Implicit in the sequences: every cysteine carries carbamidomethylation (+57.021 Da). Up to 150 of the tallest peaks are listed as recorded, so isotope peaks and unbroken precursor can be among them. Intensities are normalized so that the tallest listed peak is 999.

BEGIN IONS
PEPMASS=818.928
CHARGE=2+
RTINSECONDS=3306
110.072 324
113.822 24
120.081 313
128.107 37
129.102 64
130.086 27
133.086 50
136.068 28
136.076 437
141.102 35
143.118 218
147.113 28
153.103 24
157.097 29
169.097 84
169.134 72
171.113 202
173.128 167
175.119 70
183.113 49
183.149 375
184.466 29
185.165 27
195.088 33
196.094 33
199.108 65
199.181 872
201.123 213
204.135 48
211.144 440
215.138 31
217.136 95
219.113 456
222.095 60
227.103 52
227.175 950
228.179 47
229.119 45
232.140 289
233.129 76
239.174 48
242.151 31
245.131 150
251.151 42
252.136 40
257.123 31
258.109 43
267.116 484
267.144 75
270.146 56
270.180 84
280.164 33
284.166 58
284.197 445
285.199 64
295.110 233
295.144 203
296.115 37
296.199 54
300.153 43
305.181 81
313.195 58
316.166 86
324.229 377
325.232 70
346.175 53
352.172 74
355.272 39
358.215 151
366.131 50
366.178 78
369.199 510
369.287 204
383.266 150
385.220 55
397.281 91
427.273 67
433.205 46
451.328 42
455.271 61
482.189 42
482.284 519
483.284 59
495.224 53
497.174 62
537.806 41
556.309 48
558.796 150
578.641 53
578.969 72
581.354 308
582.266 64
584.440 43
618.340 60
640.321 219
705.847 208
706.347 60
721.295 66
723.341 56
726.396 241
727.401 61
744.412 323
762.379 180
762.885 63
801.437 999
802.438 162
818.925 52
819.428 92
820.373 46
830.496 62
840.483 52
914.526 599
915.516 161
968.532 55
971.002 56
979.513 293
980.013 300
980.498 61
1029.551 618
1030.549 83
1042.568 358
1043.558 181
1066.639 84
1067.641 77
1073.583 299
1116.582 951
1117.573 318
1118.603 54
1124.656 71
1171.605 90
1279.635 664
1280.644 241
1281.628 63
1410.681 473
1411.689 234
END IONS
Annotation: 110.07: imm H; 136.08: imm Y; 143.12: int(LG-CO); 171.11: int(LG); 175.12: y1; 195.09: int(HG); 199.18: a2; 201.12: int(DL-CO); 217.14: int(LM-CO); 227.18: b2; 228.18: b2 13C; 229.12: int(DL); 232.14: y2; 245.13: int(LM); 251.15: int(IH); 267.12: int(MY-CO); 295.11: int(MY); 296.12: int(MY) 13C; 352.17: y3-NH3; 358.22: b3; 366.13: int(YSD); 369.20: y3; 482.28: y4; 483.28: y4 13C; 495.22: int(LMYS); 497.17: int(MYSD); 558.80: y10++; 581.35: y5; 640.32: y11++; 705.85: y12++; 706.35: y12++ 13C; 723.34: b6; 744.41: y6; 762.38: y13++; 762.89: y13++ 13C; 801.44: y7; 802.44: y7 13C; 818.93: precursor++; 819.43: precursor++ 13C; 914.53: y8; 1029.55: y9; 1030.55: y9 13C; 1116.58: y10; 1279.64: y11; 1280.64: y11 13C; 1410.68: y12; 1411.69: y12 13C
Peptide: LLMYSDLGYVIHGR
Conf.: 99%
Runners-up: -
Elemental formula: C75H117N19O20S
Bonds covered: 13 of 13
Source protein: Ectonucleotide pyrophosphatase/phosphodiesterase family member 7 (ENPP7, Q6UWV6)
Taxon: Homo sapiens
Neutral mass: 1635.841 Da
Order taken from the database: none

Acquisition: Origin (species): Homo sapiens. Ions fragmented via HCD.